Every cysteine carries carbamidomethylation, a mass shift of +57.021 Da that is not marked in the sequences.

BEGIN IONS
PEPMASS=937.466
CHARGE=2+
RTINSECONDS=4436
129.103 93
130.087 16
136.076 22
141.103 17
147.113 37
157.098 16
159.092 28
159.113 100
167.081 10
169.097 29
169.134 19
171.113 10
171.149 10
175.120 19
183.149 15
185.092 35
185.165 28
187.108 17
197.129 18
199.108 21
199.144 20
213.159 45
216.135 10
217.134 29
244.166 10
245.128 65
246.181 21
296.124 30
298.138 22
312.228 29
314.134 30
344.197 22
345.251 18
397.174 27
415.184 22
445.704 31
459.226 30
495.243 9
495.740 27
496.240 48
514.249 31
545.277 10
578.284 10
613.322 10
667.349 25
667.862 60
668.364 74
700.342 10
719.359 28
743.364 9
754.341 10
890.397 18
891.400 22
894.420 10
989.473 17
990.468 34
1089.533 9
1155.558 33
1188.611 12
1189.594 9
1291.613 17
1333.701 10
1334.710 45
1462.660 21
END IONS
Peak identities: y6 719.36, b2 +KS 216.14, b10++ 459.23, b12 +HT 1155.56, b12++ 578.28, b14++ +PF 700.34, b2-NH3 199.11
Suggested sequence: KSMAASGNLGHTPFVDEL
Assignment confidence: possible
Also possible: none close

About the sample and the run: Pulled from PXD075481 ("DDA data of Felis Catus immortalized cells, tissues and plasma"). Sample: Felis catus. The protease used was trypsin. Measured on Q Exactive HF (HCD).